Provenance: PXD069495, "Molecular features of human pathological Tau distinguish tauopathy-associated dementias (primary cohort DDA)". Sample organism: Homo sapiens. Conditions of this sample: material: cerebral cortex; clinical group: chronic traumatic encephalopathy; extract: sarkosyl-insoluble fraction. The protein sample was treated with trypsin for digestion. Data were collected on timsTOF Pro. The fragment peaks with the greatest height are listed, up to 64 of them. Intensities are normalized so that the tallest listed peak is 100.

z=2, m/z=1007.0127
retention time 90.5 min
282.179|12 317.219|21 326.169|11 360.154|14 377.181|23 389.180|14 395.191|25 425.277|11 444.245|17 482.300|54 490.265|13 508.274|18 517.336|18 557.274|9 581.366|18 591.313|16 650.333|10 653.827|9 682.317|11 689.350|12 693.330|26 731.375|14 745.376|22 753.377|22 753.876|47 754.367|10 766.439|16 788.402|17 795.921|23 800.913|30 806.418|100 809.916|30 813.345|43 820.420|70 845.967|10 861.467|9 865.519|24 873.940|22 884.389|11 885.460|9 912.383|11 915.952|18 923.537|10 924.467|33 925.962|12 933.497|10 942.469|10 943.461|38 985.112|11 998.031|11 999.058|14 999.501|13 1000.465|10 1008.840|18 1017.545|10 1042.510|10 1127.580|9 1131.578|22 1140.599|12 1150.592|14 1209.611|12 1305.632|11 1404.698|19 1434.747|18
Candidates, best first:
1. VGADNHVLPLDC[Propionamide]VTLQTF - 0.99
Modifications: propionamide on C12 | Precursor mass error: +3.5 ppm | Explained intensity: 39% | Cleavages seen: 9 of 17 | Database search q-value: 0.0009 | Protein match: Glycogen debranching enzyme (AGL, P35573) | Species: Homo sapiens | Order not shown by the fragments: V1-V7, P9-D11
Peak labels:
282.179|12(none) 317.219|21(none) 326.169|11(int(PLD)) 360.154|14(none) 377.181|23(y3-H2O) 389.180|14(none) 395.191|25(y3) 425.277|11(none) 444.245|17(int(TLQT)) 482.300|54(none) 490.265|13(y4-H2O) 508.274|18(y4) 517.336|18(none) 557.274|9(none) 581.366|18(none) 591.313|16(y5-H2O) 650.333|10(none) 653.827|9(none) 682.317|11(none) 689.350|12(none) 693.330|26(b7) 731.375|14(none) 745.376|22(none) 753.377|22(b14^2) 753.876|47(none) 754.367|10(none) 766.439|16(none) 788.402|17(b8-H2O) 795.921|23(none) 800.913|30(b15-H2O^2) 806.418|100(b8) 809.916|30(b15^2) 813.345|43(none) 820.420|70(none) 845.967|10(none) 861.467|9(none) 865.519|24(none) 873.940|22(b16^2) 884.389|11(none) 885.460|9(b9-H2O) 912.383|11(none) 915.952|18(b17-NH3^2) 923.537|10(none) 924.467|33(b17^2) 925.962|12(none) 933.497|10(none) 942.469|10(none) 943.461|38(none) 985.112|11(none) 998.031|11(none) 999.058|14(none) 999.501|13(none) 1000.465|10(none) 1008.840|18(none) 1017.545|10(none) 1042.510|10(none) 1127.580|9(none) 1131.578|22(b11) 1140.599|12(none) 1150.592|14(none) 1209.611|12(none) 1305.632|11(b12) 1404.698|19(b13) 1434.747|18(none)